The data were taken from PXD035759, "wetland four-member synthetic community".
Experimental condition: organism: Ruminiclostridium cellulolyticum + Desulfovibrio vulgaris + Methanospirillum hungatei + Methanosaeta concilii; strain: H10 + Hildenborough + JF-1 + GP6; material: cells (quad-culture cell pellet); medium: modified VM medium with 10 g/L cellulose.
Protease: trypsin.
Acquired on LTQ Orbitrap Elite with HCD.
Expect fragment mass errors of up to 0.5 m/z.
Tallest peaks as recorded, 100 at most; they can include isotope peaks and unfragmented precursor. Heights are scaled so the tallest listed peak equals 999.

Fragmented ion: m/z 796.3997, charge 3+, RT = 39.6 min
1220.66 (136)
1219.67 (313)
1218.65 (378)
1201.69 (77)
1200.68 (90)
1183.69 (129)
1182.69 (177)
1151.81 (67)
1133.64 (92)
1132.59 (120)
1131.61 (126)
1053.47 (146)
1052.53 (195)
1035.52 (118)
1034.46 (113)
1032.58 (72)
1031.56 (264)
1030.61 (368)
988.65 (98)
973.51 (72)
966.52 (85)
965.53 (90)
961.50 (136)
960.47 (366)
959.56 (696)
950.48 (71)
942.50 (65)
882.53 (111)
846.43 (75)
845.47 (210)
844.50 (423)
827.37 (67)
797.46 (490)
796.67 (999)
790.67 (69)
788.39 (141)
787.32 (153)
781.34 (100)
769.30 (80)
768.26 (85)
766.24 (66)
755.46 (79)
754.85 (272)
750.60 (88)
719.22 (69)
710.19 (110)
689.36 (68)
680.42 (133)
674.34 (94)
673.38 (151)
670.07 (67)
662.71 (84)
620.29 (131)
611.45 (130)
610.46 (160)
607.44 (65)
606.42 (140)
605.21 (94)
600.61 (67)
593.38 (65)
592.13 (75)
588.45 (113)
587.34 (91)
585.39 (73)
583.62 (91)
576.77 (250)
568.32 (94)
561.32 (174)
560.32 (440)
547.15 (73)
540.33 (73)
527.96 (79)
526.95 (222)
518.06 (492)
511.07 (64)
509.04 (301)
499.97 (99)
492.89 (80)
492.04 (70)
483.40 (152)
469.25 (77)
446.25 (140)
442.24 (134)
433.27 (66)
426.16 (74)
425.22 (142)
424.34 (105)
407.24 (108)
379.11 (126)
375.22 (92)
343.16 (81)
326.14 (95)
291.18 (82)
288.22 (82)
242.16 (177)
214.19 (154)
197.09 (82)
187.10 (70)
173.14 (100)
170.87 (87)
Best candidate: QLTVYYNTSVSTADGNINGTIR (confidence 0.99)
Modifications: none
Molecular formula: C102H163N29O37
Theoretical neutral mass: 2386.1765 Da
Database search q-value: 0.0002
Protein match: cellulase (Ccel_2530, B8I693)
Protein positions: 294-315
Species: Ruminiclostridium cellulolyticum
Precursor neutral mass: 2386.177 Da
Order not shown by the fragments: Q1-L2, Y5-N7, T8-V10, G15-N16, G19-T20, I21-R22
Peak identities: a2 = 214.19 | b2 = 242.16 | y2 = 288.22 | b3 = 343.16 | b4-NH3 = 425.22 | b4 = 442.24 | y4 = 446.25 | y5 = 560.32 | y5 M+1 = 561.32 | b5-H2O = 587.34 | y6 = 673.38 | y8 = 844.50 | y8 M+1 = 845.47 | b7 = 882.53 | y9-NH3 = 942.50 | y9 = 959.56 | y9 M+1 = 960.47 | b8-H2O = 965.53 | y18 2+ = 973.51 | y10 = 1030.61 | y10 M+1 = 1031.56 | b9-H2O = 1052.53 | y11 = 1131.61 | y12 = 1218.65 | y12 M+1 = 1219.67